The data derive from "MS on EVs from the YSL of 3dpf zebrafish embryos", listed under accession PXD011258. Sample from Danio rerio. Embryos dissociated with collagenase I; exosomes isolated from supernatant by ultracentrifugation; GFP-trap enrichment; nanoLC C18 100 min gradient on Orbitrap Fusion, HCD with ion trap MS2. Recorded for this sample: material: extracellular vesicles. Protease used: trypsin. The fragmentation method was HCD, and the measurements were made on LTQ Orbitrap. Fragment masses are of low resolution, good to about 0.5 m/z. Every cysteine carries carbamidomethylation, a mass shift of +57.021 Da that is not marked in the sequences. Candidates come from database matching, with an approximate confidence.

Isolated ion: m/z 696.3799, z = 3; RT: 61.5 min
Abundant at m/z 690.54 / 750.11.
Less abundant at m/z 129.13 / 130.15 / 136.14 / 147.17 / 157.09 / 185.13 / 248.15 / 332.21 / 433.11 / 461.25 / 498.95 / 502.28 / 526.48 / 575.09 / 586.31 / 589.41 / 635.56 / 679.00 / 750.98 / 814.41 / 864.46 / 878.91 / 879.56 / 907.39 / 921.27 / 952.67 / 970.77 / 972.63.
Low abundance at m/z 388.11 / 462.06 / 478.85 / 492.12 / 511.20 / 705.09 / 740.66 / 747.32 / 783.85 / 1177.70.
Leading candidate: SPFEKPGVPQRPFVSSVTK
Confidence: 0.99
Mods: none
Precursor mass error: -1.6 ppm
Cleavages seen: 10 of 18
Peak labels: y1-H2O (129.13); y1 (147.17); a2 (157.09); b2 (185.13); y2 (248.15); b3 (332.21); b4 (461.25); y9 2+ (511.20); y10 2+ (575.09); y16 3+ (586.31); b5 (589.41); precursor-H2O 3+ (690.54); y14 2+ (750.11); b14 2+ (783.85); y15 2+ or a8 (814.41); y8 (864.46); y16 2+ (878.91)